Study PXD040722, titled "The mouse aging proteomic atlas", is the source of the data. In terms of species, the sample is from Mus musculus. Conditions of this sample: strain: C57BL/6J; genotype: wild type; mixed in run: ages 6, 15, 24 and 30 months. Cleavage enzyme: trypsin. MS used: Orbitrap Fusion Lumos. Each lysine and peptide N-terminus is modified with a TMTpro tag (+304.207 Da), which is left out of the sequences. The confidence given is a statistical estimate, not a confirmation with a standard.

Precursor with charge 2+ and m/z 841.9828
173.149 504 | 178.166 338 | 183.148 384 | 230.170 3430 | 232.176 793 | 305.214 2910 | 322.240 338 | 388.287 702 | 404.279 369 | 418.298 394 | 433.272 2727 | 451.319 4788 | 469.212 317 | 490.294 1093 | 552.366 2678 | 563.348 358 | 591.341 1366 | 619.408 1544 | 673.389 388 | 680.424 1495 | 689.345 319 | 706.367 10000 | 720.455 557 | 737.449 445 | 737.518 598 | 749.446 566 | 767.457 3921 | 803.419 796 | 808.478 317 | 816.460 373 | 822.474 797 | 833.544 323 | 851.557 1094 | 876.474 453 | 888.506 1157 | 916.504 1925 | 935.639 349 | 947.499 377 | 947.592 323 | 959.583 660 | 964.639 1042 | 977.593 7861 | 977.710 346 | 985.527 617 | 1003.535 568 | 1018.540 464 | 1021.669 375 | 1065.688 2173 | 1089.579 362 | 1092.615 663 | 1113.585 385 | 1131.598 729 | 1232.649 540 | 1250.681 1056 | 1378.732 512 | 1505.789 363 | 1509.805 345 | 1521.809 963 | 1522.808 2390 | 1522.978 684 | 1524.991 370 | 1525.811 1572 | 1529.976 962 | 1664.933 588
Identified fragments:
  451.319 y1 +K
  552.366 y2 +T
  680.424 y3 +Q
  767.457 y4 +S
  977.593 y6 +PI
  1092.615 y7 +D
  1250.681 y9 +GT
  433.272 b1 +Q
  490.294 b2 +G
  591.341 b3 +T
  706.367 b4 +D
  803.419 b5 +P
  916.504 b6 +I
  1003.535 b7 +S
  1131.598 b8 +Q
  1232.649 b9 +T
  749.446 y4-18
  959.583 y6-18
  689.345 b4-17
  985.527 b7-18
  1113.585 b8-18
  563.348 a3
  888.506 a6
  305.214 intact tag
Leading candidate: QGTDPISQTK (almost certain)
Mods: only the fixed ones | Elemental formula: C60[13C]14H125N15[15N]4O24 | Bond coverage: 9 of 9 | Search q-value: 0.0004 | Organism: Mus musculus | Precursor neutral mass: 1681.951 Da